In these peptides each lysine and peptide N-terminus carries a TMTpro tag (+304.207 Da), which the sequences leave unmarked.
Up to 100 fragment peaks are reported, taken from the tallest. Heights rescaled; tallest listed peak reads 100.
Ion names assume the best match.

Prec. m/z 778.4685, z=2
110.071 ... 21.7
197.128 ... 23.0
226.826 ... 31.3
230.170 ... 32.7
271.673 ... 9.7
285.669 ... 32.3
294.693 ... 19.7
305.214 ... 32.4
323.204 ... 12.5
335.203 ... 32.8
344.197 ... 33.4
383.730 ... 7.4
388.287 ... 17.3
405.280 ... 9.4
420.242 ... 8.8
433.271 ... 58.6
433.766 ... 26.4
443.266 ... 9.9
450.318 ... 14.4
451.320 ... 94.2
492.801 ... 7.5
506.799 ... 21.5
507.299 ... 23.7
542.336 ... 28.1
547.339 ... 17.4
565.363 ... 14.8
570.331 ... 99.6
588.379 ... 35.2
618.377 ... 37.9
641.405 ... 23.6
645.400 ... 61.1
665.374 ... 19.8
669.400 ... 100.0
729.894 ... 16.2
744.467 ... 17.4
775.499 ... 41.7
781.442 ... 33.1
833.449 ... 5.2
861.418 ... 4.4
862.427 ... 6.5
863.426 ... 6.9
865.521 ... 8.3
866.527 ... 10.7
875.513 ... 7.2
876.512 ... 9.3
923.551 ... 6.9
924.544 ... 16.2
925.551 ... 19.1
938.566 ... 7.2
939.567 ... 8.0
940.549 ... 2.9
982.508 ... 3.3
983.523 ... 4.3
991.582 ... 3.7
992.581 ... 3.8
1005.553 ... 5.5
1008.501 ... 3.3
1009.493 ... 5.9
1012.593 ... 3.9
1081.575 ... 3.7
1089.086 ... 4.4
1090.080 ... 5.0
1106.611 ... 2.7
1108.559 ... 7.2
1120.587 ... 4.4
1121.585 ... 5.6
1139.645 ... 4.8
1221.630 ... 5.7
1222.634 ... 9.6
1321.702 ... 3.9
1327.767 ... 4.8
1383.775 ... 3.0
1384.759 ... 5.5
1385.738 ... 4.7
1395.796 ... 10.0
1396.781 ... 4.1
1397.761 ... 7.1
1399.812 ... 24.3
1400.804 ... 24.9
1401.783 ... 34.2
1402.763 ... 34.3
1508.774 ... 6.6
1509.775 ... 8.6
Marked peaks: nothing assigned
First choice: none found
Neutral mass: 1554.922 Da

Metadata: Digestion of the proteins employed trypsin. Acquisition instrument: Orbitrap Fusion Lumos.